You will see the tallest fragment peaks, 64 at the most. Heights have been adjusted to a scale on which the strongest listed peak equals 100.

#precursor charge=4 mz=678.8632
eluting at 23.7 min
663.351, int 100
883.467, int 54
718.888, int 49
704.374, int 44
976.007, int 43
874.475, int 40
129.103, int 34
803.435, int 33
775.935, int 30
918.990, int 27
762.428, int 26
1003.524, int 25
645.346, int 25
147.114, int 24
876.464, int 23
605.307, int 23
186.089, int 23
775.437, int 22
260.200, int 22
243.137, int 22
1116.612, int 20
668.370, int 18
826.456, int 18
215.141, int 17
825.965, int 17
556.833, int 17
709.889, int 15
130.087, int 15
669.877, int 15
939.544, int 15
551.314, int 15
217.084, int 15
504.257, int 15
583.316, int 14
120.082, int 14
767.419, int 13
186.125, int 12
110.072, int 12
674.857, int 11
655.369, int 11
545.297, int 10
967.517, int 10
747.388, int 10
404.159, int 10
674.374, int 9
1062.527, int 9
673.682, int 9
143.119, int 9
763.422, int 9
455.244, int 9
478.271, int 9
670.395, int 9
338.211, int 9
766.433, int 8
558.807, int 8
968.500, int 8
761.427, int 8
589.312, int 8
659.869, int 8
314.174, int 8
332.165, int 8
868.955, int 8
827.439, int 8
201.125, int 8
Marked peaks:
147.114 → y1
260.200 → y2
478.271 → y3
663.351 → y5
762.428 → y6
876.464 → y7
1062.527 → y9
455.244 → b4
826.456 → b7
939.544 → b8
668.370 → b12++
718.888 → b13++
775.437 → b14++
825.965 → b15++
883.467 → b16++
589.312 → b16+++
918.990 → b17++
976.007 → b18++
129.103 → y1-H2O
130.087 → y1-NH3
709.889 → b13-H2O++
766.433 → b14-H2O++
874.475 → b16-H2O++
967.517 → b18-NH3++
143.119 → a2
674.374 → parent-H2O++++
186.089 → int(GQ)
215.141 → int(TL)
217.084 → int(TD)
332.165 → int(W(diox)I)
404.159 → int(GQW(diox))
110.072 → imm(H)
120.082 → imm(F)
775.935 → b14++ M+1
Candidate: GIFHKDKLPNGQTLTDANVGQW(diox)IK - 90%
Modifications: dioxidation on W22; Formula: C121H190N34O37; Calculated mass: 2711.4031 Da; Bonds covered: 14 of 23; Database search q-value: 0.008; Observed mass: 2711.424 Da; Residues whose order the peaks leave open: G1-H4, K5-K7, P9-Q12, G20-Q21

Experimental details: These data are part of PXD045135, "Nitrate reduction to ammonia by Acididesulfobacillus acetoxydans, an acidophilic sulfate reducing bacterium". The analysed material came from Acididesulfobacillus acetoxydans. Conditions of this sample: strain: DSM 29876; material: cells; medium: anoxic basal medium with glycerol and yeast extract; time: mid-exponential phase; treatment: nitrate as electron acceptor (20 mM nitrate). The digestion used trypsin. Run on Orbitrap Exploris 480, fragmented with HCD.